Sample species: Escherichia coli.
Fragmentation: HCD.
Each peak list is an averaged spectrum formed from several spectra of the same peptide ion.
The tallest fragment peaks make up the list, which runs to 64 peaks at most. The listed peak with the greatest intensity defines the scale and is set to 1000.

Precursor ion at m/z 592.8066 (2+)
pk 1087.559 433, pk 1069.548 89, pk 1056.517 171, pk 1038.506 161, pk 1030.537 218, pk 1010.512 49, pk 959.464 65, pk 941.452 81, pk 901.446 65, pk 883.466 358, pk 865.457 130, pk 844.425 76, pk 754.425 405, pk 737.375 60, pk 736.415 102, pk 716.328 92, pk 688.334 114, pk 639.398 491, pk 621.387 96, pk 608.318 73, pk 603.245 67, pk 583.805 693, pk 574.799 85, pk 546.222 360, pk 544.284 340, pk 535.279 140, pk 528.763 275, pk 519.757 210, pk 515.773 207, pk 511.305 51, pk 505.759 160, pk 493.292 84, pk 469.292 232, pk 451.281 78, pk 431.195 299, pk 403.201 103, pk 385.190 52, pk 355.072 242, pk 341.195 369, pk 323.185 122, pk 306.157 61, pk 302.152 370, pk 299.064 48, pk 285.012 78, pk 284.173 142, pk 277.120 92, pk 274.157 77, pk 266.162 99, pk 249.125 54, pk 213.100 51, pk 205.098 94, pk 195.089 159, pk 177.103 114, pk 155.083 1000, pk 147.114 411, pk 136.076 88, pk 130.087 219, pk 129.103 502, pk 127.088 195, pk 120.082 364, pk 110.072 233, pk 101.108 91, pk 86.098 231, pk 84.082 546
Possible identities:
  PGFEDGIKGHK (99%)
Calculated monoisotopic mass: 1183.5986 Da
Backbone bonds with an ion: 10 of 10
Protein match: Trigger factor (tig, P0A850)
Location: 196-206
Taxon: Escherichia coli
Assigned peaks: 155.083 = b2; 583.805 = precursor-18^2; 84.082 = immonium K-17; 129.103 = y1-18; 639.398 = y6; 1087.559 = y10; 147.114 = y1; 754.425 = y7; 302.152 = b3; 341.195 = y3; 120.082 = immonium F; 546.222 = b5; 883.466 = y8; 544.284 = y10^2; 431.195 = b4; 110.072 = immonium H; 469.292 = y4; 86.098 = immonium L/I; 130.087 = y1-17; 1030.537 = y9; 519.757 = b10^2; 515.773 = y9^2; 127.088 = a2; 1038.506 = b10; 195.089 = internal GH; 284.173 = y2; 535.279 = y10-18^2; 865.457 = y8-18; 323.185 = y3-18; 177.103 = internal GF-28; 688.334 = a7; 403.201 = a4; 736.415 = y7-18; 266.162 = y2-18; 205.098 = internal GF; 716.328 = b7; 277.120 = internal FE; 101.108 = immonium K; 1069.548 = y10-18; 451.281 = y4-18; 274.157 = a3; 844.425 = b8; 603.245 = b6; 901.446 = b9; 249.125 = internal FE-28; 1010.512 = a10